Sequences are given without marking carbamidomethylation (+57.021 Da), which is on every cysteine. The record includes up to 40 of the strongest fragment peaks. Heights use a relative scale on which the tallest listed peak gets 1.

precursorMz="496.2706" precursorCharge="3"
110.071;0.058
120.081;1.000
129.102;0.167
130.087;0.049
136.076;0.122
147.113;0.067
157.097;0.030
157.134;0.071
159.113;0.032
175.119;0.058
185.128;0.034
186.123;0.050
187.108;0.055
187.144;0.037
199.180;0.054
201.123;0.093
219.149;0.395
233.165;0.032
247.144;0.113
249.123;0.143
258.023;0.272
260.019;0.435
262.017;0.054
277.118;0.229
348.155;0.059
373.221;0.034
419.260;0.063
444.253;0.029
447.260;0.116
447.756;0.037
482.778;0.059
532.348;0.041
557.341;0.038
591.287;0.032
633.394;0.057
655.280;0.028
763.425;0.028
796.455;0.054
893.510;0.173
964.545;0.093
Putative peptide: FVFEAPYTLSGKK
Match confidence: 0.99
Mods: none
Elemental formula: C72H107N15O19
Error: +2.2 ppm
Intensity explained: 68%
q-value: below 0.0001
Protein: Dedicator of cytokinesis protein 11 (DOCK11, Q5JSL3)
Annotated peaks: {"120.081": "Imm-F", "219.149": "a2", "277.118": "int FE", "893.510": "y8", "129.102": "y1-H2O", "249.123": "int FE-CO", "136.076": "Imm-Y", "447.260": "y8++", "247.144": "b2", "964.545": "y9", "201.123": "int LS", "147.113": "y1", "419.260": "y4", "348.155": "int FEA", "482.778": "y9++", "633.394": "y6", "796.455": "y7", "186.123": "int GK", "130.087": "y1-NH3", "532.348": "y5"}

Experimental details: Species sampled: Homo sapiens. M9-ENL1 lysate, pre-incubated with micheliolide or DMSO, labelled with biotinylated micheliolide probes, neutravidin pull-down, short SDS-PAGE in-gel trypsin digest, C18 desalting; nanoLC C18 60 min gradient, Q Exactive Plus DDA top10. Experimental condition: strain: M9-ENL1; material: cell lysate; extract: neutravidin pull-down with biotinylated micheliolide probe. Proteolysis: trypsin. Recorded with HCD fragmentation (instrument: Q Exactive Plus).